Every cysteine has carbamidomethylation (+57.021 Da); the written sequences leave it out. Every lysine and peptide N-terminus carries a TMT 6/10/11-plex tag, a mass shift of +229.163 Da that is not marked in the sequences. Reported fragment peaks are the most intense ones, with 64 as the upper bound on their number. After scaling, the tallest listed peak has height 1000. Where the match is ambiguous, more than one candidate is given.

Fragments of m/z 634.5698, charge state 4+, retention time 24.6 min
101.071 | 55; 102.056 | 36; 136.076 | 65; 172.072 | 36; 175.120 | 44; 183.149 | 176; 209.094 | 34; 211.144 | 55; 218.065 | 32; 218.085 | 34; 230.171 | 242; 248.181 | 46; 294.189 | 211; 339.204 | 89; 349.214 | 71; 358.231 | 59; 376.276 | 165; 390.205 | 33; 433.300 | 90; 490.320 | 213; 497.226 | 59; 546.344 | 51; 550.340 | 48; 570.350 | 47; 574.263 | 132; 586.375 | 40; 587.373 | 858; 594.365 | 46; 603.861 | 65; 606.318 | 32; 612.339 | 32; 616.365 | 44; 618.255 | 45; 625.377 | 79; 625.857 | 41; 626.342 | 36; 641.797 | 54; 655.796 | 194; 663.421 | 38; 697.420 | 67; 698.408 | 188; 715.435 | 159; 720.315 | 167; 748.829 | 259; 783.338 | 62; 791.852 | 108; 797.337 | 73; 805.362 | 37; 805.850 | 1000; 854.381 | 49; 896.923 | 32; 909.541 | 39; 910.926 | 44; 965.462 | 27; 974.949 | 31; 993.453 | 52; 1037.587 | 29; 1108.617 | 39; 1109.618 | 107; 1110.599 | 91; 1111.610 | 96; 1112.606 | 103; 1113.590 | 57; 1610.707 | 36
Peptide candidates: {"RCESCAPGYEGNPIQPGGK": "99%"}
Mods: only the fixed ones | Formula: C101[13C]8H173N29[15N]2O34S2 | Share of listed intensity explained: 72% | Cleavages seen: 12 of 18 | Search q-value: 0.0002 | From protein: Heparan sulfate proteoglycan 2 (Hspg2, F1LTJ5) | Protein positions: 866-884 | Organism: Rattus norvegicus | Residues whose order the peaks leave open: R1-A6, P7-G8
Annotated peaks: {"imm. Q": 101.071, "imm. E": 102.056, "imm. Y": 136.076, "int GN": 172.072, "int PI-CO": 183.149, "int PI": 211.144, "tag ion": 230.171, "y4++": 294.189, "int PIQ": 339.204, "y1": 376.276, "y2": 433.300, "y3": 490.320, "b6++": 497.226, "y4-NH3": 570.350, "b8++": 574.263, "y4": 587.373, "int PGYEGN": 618.255, "b9++": 655.796, "y5-NH3": 698.408, "y5": 715.435, "b10++": 720.315, "b11++": 748.829, "b12-NH3++": 797.337, "b12++": 805.850, "b13++": 854.381, "b14++": 910.926, "b15++": 974.949, "b6": 993.453, "b12": 1610.707}

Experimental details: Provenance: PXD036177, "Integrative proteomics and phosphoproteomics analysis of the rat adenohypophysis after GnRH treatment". The sample under study is from Rattus norvegicus. The protease here was trypsin. Fragmentation: HCD; instrument: Q Exactive HF.